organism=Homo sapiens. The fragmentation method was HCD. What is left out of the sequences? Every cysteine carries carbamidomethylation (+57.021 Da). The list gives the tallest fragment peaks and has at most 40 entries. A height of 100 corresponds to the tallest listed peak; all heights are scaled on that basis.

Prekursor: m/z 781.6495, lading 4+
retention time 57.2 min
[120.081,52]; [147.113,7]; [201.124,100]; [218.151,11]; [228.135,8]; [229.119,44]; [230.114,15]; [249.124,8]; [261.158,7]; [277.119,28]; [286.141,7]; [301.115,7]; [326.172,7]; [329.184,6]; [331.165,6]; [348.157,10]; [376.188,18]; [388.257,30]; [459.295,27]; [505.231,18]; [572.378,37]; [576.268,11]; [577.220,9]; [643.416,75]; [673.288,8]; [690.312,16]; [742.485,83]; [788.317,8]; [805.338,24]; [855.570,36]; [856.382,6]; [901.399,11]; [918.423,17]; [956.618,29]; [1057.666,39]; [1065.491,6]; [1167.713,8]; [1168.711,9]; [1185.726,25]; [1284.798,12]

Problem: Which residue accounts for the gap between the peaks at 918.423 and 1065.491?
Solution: The step is 147.068; phenylalanine (F) has residue mass 147.068 and matches it.

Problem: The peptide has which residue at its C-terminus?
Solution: Lysine, written K.

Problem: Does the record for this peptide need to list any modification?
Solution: Modifications to report: none.

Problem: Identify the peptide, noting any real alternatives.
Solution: DIFEANDLFENGNMTQVQTTLVALAGLAK [99%]

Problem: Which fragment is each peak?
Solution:
120.081,F immonium
147.113,y1
201.124,a2
218.151,y2
228.135,internal QV
229.119,b2
230.114,internal TQ
249.124,internal FE-28
277.119,internal FE
301.115,internal AND
329.184,internal TQV
331.165,internal QTT
348.157,internal FEA
376.188,b3
388.257,y4
459.295,y5
505.231,b4
572.378,y6
576.268,b5
643.416,y7
673.288,b6-17
690.312,b6
742.485,y8
788.317,b7-17
805.338,b7
855.570,y9
901.399,b8-17
918.423,b8
956.618,y10
1057.666,y11
1065.491,b9
1167.713,y12-18
1168.711,y12-18+i
1185.726,y12
1284.798,y13

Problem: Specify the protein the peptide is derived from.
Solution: Calponin-3 (CNN3, Q15417), residues 102 to 130.

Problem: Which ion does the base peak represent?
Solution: Ion a2 is the peak at m/z 201.124: the first 2 residues (DI), charge 1+, minus CO.

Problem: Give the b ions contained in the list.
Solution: b2, b3, b4, b5, b6, b7, b8 and b9.

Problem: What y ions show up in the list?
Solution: y1, y2, y4, y5, y6, y7, y8, y9, y10, y11, y12 and y13.